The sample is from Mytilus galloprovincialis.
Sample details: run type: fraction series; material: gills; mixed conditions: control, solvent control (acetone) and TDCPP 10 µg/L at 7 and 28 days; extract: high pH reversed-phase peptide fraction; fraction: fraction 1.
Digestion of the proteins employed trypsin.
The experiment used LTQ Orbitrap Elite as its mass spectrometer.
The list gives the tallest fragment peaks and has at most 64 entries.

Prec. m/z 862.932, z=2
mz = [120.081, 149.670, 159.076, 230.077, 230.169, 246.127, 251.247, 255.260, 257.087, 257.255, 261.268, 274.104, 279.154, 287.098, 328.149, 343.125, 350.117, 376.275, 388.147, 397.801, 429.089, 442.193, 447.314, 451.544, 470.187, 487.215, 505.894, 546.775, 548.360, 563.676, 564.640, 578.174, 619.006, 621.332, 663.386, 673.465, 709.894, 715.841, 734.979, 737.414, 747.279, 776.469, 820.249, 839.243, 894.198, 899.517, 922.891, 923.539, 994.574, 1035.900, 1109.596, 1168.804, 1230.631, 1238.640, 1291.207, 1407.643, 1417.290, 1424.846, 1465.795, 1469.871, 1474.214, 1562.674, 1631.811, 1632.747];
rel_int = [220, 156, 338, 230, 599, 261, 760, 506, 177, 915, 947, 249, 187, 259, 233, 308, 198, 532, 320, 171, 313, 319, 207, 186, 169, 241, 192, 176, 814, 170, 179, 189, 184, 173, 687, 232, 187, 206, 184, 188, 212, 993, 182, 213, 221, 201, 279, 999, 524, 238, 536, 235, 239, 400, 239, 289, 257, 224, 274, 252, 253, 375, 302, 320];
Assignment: TGDNVEDAFLDTAK[TMT6plex] (prob. 99%)
Chemical formula: C71[13C]4H118N17[15N]O28 | Intensity explained: 38% | Cleavages seen: 12 of 13 | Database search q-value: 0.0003 | Protein's organism: Mytilus galloprovincialis | Measured neutral mass: 1723.849 Da | Order taken from the database: T1-G2
Assignments: 120.081 -> imm. F, 159.076 -> b2, 230.169 -> tag ion, 274.104 -> b3, 287.098 -> internal-GDN, 376.275 -> y1, 388.147 -> b4, 447.314 -> y2, 470.187 -> b5-NH3, 487.215 -> b5, 548.360 -> y3, 663.386 -> y4, 776.469 -> y5, 923.539 -> y6, 994.574 -> y7, 1109.596 -> y8, 1238.640 -> y9